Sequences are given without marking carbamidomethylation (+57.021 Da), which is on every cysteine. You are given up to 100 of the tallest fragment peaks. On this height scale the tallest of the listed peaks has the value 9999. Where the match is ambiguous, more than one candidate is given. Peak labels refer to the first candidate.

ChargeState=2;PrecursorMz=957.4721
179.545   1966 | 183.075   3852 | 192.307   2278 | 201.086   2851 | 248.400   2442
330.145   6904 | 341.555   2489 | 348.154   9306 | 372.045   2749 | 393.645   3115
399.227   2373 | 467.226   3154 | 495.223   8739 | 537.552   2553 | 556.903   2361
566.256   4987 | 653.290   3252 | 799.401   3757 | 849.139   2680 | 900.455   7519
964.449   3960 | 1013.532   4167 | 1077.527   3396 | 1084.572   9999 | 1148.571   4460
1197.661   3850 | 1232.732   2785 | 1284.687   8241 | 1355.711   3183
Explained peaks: 1084.57 [y10-CH4SO], 348.15 [b3], 495.22 [b4], 1284.69 [y12-CH4SO], 900.46 [y8-CH4SO], 330.15 [b3-H2O], 566.26 [b5], 1148.57 [y10], 1013.53 [y9-CH4SO], 964.45 [y8], 183.08 [b2-H2O], 1197.66 [y11-CH4SO], 799.40 [y7-CH4SO], 1077.53 [y9], 653.29 [b6], 467.23 [a4], 201.09 [b2]
Match: [Delta:H(2)C(2)]-SSFFASIALTNQEGM[Oxidation]LR [strong, 90%]
Modified residues: an acetaldehyde adduct on the N-terminus and oxidation on M15
Monoisotopic mass: 1912.9353 Da
Intensity explained: 75%
Taxon: Flavobacterium johnsoniae
Precursor neutral mass: 1912.930 Da
Order taken from the database: S1-S2, T10-R17

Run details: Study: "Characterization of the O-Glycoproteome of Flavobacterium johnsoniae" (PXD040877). The sample is from Flavobacterium johnsoniae UW101. Sample conditions: strain: UW101; extract: SDS-PAGE gel bands, trypsin digest. The peptides result from digestion with trypsin. MS/MS acquired on Orbitrap Fusion Lumos.